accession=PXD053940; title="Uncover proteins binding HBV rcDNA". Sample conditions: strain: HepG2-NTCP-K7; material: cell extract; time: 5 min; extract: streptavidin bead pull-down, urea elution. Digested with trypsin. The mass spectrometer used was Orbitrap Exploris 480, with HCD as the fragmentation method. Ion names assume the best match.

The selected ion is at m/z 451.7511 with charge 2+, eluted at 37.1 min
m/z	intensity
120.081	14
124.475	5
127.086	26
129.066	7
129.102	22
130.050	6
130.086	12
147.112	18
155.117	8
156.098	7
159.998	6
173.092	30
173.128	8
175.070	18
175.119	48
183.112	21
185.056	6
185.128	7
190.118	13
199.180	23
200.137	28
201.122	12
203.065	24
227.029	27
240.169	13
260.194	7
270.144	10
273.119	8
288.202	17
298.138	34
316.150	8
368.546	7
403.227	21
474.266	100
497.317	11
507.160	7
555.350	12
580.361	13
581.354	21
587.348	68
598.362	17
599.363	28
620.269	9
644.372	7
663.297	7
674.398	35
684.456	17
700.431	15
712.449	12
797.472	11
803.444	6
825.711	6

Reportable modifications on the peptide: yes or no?
No modifications to list.

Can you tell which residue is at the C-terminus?
R (arginine).

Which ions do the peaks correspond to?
{"175.119": "y1", "403.227": "y3", "474.266": "y4", "587.348": "y5", "700.431": "y6", "203.065": "b2", "316.150": "b3", "273.119": "y2-NH3", "185.056": "b2-H2O", "298.138": "b3-H2O", "175.070": "a2"}

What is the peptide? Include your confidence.
DSLIAIDR (0.98)

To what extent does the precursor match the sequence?
The calculated value is m/z 451.7507, and the resulting error is +0.8 ppm.